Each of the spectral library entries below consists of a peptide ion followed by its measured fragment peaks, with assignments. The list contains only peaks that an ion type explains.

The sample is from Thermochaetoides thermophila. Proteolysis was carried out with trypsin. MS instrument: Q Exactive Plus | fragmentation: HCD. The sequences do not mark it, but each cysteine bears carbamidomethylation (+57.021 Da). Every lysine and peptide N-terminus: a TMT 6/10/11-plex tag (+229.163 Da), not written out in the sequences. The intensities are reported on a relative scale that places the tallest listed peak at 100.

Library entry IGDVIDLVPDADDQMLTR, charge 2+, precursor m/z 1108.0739
(158.092,4) (y1-NH3)|(175.118,16) (y1)|(230.170,47) (intact tag)|(259.139,3) (y2-NH3)|
(276.166,5) (y2)|(284.124,3) (int PDA)|(315.258,18) (a1)|(343.253,23) (b1)|
(389.251,3) (y3)|(400.275,8) (b2)|(514.178,5) (int PDADD)|(515.301,100) (b3)|
(520.290,4) (y4)|(586.375,5) (a4)|(614.370,35) (b4)|(631.321,4) (y5-NH3)|
(642.235,4) (int PDADDQ)|(648.348,57) (y5)|(699.459,4) (a5)|(727.453,18) (b5)|
(763.375,38) (y6)|(842.480,100) (b6)|(878.399,3) (y7)|(949.439,55) (y8)|
(955.564,57) (b7)|(1026.632,6) (a8)|(1054.633,61) (b8)|(1064.465,5) (y9)|
(1099.076,4) (p-H2O++)|(1099.580,8) (p-H2O++ iso1)|(1144.492,5) (y10-NH3)|(1161.518,66) (y10)|
(1260.589,14) (y11)|(1266.714,9) (b10)|(1267.719,10) (b10 iso1)|(1373.670,37) (y12)|
(1452.775,5) (b12)|(1471.681,3) (y13-NH3)|(1488.699,11) (y13)|(1489.702,13) (y13 iso1)|
(1567.802,6) (b13)|(1601.785,9) (y14)|(1700.848,12) (y15)|(1872.903,4) (y17)
Confidence: firm

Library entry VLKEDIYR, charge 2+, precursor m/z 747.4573
(112.087,3) (R-NH3 immonium)|(175.118,41) (y1)|(230.170,41) (intact tag)|(301.243,12) (a1)|
(329.238,21) (b1)|(338.181,5) (y2)|(442.323,7) (b2)|(451.265,98) (y3)|
(522.327,33) (b5++)|(566.292,19) (y4)|(578.869,10) (b6++)|(583.341,4) (y7++)|
(583.843,5) (y7++ iso1)|(660.400,12) (b7++)|(695.335,5) (y5)|(715.418,4) (int LKED)|
(738.451,19) (p-H2O++)|(738.945,88) (p-NH3++)|(799.578,8) (b3)|(928.625,15) (b4)|
(1043.649,100) (b5)|(1052.595,10) (y6)|(1148.647,4) (y7-NH3)|(1156.734,11) (b6)|
(1165.676,29) (y7)
Confidence: firm

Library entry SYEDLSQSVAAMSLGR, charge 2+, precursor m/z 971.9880
(136.075,13) (Y immonium)|(175.119,27) (y1)|(230.169,89) (intact tag)|(289.206,10) (a1)|
(317.202,33) (b1)|(432.255,8) (y4)|(480.263,16) (b2)|(563.296,9) (y5)|
(581.312,11) (a3)|(609.306,28) (b3)|(634.334,10) (y6)|(705.371,15) (y7)|
(724.334,100) (b4)|(804.438,8) (y8)|(837.417,33) (b5)|(891.472,22) (y9)|
(924.451,15) (b6)|(962.985,35) (p-H2O++)|(963.481,58) (p-NH3++)|(1019.528,17) (y10)|
(1024.509,9) (a7)|(1052.503,18) (b7)|(1106.556,33) (y11)|(1121.526,8) (b8-H2O)|
(1139.545,16) (b8)|(1219.643,74) (y12)|(1238.602,12) (b9)|(1309.644,16) (b10)|
(1334.671,26) (y13)|(1380.682,11) (b11)|(1463.714,11) (y14)|(1626.779,13) (y15)
Confidence: firm

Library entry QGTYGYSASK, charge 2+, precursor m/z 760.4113
(230.170,100) (intact tag)|(330.233,19) (a1)|(358.227,31) (b1)|(376.274,24) (y1)|
(415.249,14) (b2)|(463.305,14) (y2)|(488.303,9) (a3)|(516.296,21) (b3)|
(534.345,15) (y3)|(621.376,23) (y4)|(651.365,13) (a4)|(679.359,15) (b4)|
(736.384,18) (b5)|(751.404,21) (p-H2O++)|(751.897,22) (p-NH3++)|(766.434,8) (y5-H2O)|
(841.458,32) (y6)|(871.451,10) (a6)|(899.443,19) (b6)|(986.478,11) (b7)|
(1004.522,24) (y7)|(1057.514,11) (b8)|(1105.570,11) (y8)|(1144.549,10) (b9)|
(1162.585,44) (y9)
Confidence: firm